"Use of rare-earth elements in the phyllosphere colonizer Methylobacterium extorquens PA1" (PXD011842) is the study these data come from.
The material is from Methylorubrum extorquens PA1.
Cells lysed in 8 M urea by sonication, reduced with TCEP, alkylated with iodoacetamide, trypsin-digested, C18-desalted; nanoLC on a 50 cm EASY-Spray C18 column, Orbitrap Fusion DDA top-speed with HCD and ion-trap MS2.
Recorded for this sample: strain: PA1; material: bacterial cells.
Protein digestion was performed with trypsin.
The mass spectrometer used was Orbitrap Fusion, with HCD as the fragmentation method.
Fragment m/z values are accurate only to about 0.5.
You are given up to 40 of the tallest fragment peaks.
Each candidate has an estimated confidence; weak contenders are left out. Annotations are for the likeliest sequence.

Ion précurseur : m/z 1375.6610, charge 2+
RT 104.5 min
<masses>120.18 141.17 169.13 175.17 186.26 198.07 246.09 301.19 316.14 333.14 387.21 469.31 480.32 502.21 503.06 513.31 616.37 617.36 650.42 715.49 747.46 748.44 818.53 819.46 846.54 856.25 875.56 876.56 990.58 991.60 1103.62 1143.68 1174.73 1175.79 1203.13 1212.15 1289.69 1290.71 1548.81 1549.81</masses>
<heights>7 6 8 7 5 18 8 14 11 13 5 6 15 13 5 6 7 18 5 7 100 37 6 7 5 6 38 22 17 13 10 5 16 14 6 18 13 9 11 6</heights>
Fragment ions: 120.18 = immonium F; 141.17 = b2-H2O; 175.17 = y1; 198.07 = b3-H2O; 246.09 = y2; 301.19 = a4; 316.14 = y3-NH3; 333.14 = y3; 469.31 = a6; 480.32 = y4; 616.37 = a7; 650.42 = y6; 715.49 = b8; 747.46 = y7; 748.44 = y7 iso1; 818.53 = y8; 875.56 = y9; 876.56 = y9 iso1; 990.58 = y10; 991.60 = y10 iso1; 1103.62 = y11; 1174.73 = y12; 1175.79 = y12 iso1; 1289.69 = y13; 1290.71 = y13 iso1; 1548.81 = y15; 1549.81 = y15 iso1
Match: ASGLPAFADDSGLC[+57.0215]VDALDGAPGLFSAR
Probability: 0.99
Formula: C119H184N32O41S | Calculated mass: 2749.3017 Da | Share of listed intensity explained: 80% | Backbone bonds with an ion: 14 of 27 | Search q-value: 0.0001 | Measured neutral mass: 2749.307 Da